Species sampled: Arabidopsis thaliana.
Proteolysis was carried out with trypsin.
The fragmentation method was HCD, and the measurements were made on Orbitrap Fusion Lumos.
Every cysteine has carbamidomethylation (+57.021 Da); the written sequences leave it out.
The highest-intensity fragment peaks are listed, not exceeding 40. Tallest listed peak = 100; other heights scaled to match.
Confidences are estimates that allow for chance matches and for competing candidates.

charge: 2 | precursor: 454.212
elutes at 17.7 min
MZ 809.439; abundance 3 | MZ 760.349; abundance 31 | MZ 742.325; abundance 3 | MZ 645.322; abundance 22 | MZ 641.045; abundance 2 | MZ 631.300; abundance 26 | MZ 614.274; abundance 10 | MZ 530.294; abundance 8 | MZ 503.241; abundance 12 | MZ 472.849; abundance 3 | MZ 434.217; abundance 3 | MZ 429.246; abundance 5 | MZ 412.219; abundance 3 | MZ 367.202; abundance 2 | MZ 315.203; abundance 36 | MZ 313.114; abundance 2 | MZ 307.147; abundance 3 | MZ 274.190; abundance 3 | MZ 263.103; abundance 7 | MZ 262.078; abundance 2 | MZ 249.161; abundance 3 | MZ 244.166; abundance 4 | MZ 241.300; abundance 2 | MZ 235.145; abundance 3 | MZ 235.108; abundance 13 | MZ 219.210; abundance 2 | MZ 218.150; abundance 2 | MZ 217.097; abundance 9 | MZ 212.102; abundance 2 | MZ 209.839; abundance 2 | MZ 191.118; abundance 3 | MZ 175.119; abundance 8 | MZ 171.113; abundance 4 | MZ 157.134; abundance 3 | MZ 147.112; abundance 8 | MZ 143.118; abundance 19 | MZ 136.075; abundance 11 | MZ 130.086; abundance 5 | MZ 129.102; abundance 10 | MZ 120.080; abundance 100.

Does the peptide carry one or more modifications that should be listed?
Nope.

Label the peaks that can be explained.
120.080 -> Imm-F, 315.203 -> y3, 760.349 -> y7, 645.322 -> y6, 235.108 -> a2, 129.102 -> y1-H2O, 147.112 -> y1, 530.294 -> y5, 263.103 -> b2, 130.086 -> y1-NH3, 429.246 -> y4, 412.219 -> y4-NH3, 212.102 -> internal NP, 218.150 -> y2

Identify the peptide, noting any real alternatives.
FDDTNPAK (prob. 99%)

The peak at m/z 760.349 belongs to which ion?
The signal at m/z 760.349 is annotated y7: the last 7 residues (DDTNPAK), charge 1+.

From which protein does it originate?
Glutamate--tRNA ligase, cytoplasmic (At5g26710, O82462), residues 252 to 259; it is shared, with other genes numbering 5.

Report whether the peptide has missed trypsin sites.
None were missed.

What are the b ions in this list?
b2.